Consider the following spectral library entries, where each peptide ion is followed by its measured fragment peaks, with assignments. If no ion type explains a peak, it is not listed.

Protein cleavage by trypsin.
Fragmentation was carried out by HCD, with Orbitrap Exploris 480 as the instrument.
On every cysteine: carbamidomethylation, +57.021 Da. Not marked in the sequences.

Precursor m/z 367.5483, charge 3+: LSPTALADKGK
{129.103, 56} = y1-18
{130.087, 8} = y1-17
{145.098, 20} = internal TA-28
{147.114, 19} = y1
{157.098, 20} = internal SP-28
{157.135, 9} = internal AL-28
{171.114, 53} = internal PT-28
{173.093, 20} = internal TA
{173.130, 100} = a2
{181.098, 26} = internal PT-18
{185.093, 15} = internal SP
{185.130, 10} = internal AL
{186.125, 9} = y2-18
{199.109, 30} = internal PT
{201.124, 49} = b2
{204.135, 42} = y2
{244.131, 18} = internal DK
{252.135, 23} = internal PTA-18
{270.146, 26} = internal PTA
{286.179, 8} = internal TAL
{300.845, 49} = y9^3
{314.222, 8} = y3-18
{316.194, 9} = y6^2
{332.231, 44} = y3
{351.712, 10} = y7^2
{383.230, 11} = internal PTAL
{402.237, 13} = y8^2
{447.258, 28} = y4
{450.763, 32} = y9^2
{518.296, 67} = y5
{613.371, 8} = y6-18
{631.381, 52} = y6
{702.420, 72} = y7
{803.467, 72} = y8
Confidence: firm, 99%